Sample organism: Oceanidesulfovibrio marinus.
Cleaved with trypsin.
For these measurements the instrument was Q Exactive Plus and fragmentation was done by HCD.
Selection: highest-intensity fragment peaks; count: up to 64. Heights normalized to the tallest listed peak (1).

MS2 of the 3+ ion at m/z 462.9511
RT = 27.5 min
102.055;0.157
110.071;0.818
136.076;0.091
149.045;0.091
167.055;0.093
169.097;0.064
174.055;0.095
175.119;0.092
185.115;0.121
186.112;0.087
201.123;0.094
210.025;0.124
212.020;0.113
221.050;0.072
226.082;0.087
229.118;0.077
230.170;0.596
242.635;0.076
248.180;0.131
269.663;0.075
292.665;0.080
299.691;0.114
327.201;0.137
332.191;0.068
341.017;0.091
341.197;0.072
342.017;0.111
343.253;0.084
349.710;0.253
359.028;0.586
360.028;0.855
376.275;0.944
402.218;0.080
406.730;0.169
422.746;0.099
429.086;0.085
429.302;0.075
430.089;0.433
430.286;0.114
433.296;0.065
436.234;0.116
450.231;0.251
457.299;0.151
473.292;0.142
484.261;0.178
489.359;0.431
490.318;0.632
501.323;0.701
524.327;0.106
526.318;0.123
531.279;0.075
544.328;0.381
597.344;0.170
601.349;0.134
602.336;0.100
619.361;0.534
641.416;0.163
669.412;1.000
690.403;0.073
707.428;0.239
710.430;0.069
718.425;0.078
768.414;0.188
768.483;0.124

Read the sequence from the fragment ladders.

A precursor at m/z 462.9511 with charge 3+ means a neutral mass of 1385.831 Da.

y ladder as read from the C-terminus, with water plus a proton (19.018) as the base:
y1 376.275: +357.257 = K(+229.16)
y2 490.318: +114.043 = N
y3 619.361: +129.043 = E
y4 718.425: +99.064 = V
From the last y ion up to MH+: 668.41 = a gap of unknown composition

The b ladder begins at 1.007 (a proton) and is read from the N-terminus:
b1 343.253: +342.246 = L/I with the terminal +229.16
b2 430.286: +87.033 = S
b3 501.323: +71.037 = A
b5 669.412: +168.089 = a mass that would fit A + P
b6 768.483: +99.071 = V
MH+ minus water minus the last b ion: 600.35 = a gap of unknown composition

These singly charged ions give only part of the sequence: (+229.16)-LSA[168.089 Da]VENK(+229.16). Any L could be I.

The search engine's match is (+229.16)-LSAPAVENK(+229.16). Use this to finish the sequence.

- PA: calculated 168.090, observed 168.089
Its calculated mass is 1385.828 Da, and the precursor gives 1385.831.

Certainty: high
Labelled peaks: immonium E (102.055); whole tag (230.170); b1 (343.253); y1 (376.275); b2 (430.286); y2-NH3 (473.292); y2 (490.318); b3 (501.323); y3-H2O (601.349); y3-NH3 (602.336); y3 (619.361); a5 (641.416); b5 (669.412); y4 (718.425); b6 (768.483)